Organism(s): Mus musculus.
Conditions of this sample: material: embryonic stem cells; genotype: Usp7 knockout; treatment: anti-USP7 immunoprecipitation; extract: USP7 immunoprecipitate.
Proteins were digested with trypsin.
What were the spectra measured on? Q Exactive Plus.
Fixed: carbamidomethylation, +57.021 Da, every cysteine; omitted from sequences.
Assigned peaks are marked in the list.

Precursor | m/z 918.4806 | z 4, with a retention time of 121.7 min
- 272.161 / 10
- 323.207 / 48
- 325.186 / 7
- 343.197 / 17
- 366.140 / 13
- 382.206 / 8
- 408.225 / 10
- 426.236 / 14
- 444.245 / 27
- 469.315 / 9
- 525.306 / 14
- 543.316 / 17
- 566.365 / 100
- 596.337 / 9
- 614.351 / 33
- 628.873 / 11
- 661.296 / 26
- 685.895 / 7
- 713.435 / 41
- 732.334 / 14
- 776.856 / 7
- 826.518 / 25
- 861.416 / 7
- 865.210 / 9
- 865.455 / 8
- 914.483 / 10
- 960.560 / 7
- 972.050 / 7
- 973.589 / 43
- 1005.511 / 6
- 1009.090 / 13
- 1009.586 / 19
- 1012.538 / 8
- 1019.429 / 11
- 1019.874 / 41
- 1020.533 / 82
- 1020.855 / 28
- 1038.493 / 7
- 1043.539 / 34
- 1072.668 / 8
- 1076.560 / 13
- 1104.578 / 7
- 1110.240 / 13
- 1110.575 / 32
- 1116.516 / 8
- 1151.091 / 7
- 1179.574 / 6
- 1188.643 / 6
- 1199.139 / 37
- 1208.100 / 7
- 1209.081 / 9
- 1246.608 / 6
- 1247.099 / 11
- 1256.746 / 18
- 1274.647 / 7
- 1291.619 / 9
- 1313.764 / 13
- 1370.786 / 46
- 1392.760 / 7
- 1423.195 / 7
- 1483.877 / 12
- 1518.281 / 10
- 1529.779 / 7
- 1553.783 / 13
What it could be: no confident match
Neutral mass: 3669.893 Da